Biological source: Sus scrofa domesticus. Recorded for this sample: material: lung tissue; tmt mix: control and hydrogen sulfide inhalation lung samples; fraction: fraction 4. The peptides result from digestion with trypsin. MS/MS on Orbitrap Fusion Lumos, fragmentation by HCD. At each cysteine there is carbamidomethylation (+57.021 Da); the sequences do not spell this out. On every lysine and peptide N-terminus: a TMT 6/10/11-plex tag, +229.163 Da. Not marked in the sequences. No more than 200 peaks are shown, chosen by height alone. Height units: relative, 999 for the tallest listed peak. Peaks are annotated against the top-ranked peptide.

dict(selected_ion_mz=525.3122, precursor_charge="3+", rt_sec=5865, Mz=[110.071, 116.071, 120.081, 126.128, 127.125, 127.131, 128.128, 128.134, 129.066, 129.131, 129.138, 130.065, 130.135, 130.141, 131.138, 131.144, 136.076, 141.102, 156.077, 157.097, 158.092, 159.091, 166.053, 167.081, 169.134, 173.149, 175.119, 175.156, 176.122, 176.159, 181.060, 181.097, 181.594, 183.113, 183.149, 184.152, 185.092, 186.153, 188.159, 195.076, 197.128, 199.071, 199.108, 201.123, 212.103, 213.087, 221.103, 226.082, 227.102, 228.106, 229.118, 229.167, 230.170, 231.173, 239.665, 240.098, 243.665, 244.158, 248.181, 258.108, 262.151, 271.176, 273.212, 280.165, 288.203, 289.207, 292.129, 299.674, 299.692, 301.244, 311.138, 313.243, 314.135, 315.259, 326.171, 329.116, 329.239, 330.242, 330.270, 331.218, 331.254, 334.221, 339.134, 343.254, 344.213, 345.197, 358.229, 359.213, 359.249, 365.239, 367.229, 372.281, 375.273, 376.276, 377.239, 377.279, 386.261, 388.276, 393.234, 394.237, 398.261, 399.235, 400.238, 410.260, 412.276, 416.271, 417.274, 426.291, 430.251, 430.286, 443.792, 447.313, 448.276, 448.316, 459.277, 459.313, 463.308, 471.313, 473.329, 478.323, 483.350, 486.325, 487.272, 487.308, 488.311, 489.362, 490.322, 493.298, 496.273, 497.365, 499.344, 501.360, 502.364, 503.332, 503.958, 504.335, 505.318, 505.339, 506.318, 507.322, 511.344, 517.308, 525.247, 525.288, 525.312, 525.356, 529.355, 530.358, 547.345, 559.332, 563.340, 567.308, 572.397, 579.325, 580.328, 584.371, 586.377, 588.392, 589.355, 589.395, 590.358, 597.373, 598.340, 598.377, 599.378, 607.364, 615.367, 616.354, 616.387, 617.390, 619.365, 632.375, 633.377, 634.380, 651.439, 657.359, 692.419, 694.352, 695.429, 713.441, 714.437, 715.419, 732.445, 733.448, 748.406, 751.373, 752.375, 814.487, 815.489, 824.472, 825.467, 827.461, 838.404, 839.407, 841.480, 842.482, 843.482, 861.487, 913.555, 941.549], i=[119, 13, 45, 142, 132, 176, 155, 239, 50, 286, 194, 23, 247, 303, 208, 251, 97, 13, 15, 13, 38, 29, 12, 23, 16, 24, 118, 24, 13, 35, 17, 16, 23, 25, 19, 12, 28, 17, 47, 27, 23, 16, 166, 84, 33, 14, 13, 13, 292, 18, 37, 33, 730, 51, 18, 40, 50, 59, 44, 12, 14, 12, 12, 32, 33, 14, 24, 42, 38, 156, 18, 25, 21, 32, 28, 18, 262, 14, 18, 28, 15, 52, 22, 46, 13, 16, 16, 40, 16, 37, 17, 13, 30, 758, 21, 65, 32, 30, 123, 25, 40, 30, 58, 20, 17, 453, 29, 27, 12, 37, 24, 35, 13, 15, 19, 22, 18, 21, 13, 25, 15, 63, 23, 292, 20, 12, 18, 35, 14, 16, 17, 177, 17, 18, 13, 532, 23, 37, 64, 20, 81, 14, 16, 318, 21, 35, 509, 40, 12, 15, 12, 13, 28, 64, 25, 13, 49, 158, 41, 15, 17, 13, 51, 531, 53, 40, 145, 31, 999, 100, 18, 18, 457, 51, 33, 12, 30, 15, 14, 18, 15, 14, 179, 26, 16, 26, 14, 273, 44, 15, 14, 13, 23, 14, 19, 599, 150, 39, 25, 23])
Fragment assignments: 376.276 (y1 +K) | 504.335 (y2 +Q) | 633.377 (y3 +E) | 732.445 (y4 +V) | 861.487 (y5 +E) | 329.239 (b1 +V) | 416.271 (b2 +S) | 529.355 (b3 +L) | 616.387 (b4 +S) | 713.441 (b5 +P) | 842.482 (b6 +E) | 941.549 (b7 +V) | 359.249 (y1-NH3) | 486.325 (y2-H2O) | 487.308 (y2-NH3) | 244.158 (y2-NH3++) | 615.367 (y3-H2O) | 616.354 (y3-NH3) | 714.437 (y4-H2O) | 715.419 (y4-NH3) | 398.261 (b2-H2O) | 511.344 (b3-H2O) | 598.377 (b4-H2O) | 695.429 (b5-H2O) | 824.472 (b6-H2O) | 301.244 (a1) | 388.276 (a2) | 501.360 (a3) | 588.392 (a4) | 814.487 (a6) | 913.555 (a7) | 525.312 (precursor+++) | 157.097 (internal SP-CO) | 167.081 (internal SP-H2O) | 183.113 (internal SL-H2O) | 185.092 (internal SP) | 199.108 (internal PE-CO) | 201.123 (internal SL) | 227.102 (internal PE) | 229.118 (internal EV) | 240.098 (internal EQ-H2O) | 258.108 (internal EQ) | 314.135 (internal SPE) | 326.171 (internal PEV) | 230.170 (cleaved tag) | 126.128 (reporter ion) | 127.125 (reporter ion) | 127.131 (reporter ion) | 128.128 (reporter ion) | 128.134 (reporter ion) | 129.131 (reporter ion) | 129.138 (reporter ion) | 130.135 (reporter ion) | 130.141 (reporter ion) | 131.138 (reporter ion) | 131.144 (reporter ion) | 228.106 (internal PE isotope) | 231.173 (cleaved tag isotope) | 330.242 (b1 isotope) | 377.279 (y1 isotope) | 417.274 (b2 isotope) | 488.311 (y2-NH3 isotope) | 502.364 (a3 isotope) | 505.339 (y2 isotope) | 530.358 (b3 isotope) | 589.395 (a4 isotope) | 599.378 (b4-H2O isotope) | 617.390 (b4 isotope) | 634.380 (y3 isotope) | 733.448 (y4 isotope) | 815.489 (a6 isotope) | 843.482 (b6 isotope)
Shortlist:
  VSLSPEVEQK [secure, 99%]
Theoretical neutral mass: 1572.9129 Da
Precursor mass error: +1.2 ppm
Explained intensity: 76%
Observed mass: 1572.915 Da